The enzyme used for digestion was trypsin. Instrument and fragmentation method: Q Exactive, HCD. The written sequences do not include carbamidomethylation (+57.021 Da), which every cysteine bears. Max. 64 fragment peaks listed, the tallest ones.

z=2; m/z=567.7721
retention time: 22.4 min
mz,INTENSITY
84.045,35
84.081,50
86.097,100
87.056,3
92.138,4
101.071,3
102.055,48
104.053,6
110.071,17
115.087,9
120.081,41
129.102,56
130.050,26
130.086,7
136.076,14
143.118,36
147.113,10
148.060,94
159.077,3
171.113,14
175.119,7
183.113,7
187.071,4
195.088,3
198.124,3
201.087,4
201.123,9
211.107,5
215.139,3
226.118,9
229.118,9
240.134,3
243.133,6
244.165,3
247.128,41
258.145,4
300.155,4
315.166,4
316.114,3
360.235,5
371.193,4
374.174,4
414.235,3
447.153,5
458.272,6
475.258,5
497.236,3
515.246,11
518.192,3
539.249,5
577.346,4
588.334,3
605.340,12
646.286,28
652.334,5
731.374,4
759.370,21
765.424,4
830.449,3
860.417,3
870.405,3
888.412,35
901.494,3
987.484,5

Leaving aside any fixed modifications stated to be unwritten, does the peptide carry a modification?
No, none.

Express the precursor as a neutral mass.
(m/z − 1.00728) × 2 = 1133.530 Da.

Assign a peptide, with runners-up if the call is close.
KADAEMIEVE 0.99

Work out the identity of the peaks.
immonium L/I 86.097
y1 148.060
immonium K-17 84.081
immonium E 102.055
y2 247.128
b8 888.412
immonium E-18 84.045
b6 646.286
y1-18 130.050
b7 759.370
b5 515.246
y2-18 229.118
b2-17 183.113
int IE 243.133
immonium M 104.053
b9 987.484
int DAEM 447.153
int AD 187.071
b3 315.166
int EMI 374.174
a7 731.374
int AE 201.087
int IE-28 215.139
int DAE 316.114
b5-18 497.236
a8 860.417
int AD-28 159.077
b8-18 870.405

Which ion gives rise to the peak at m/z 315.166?
The peak at m/z 315.166 is the ion b3, which here means the first 3 residues (KAD), charge 1+.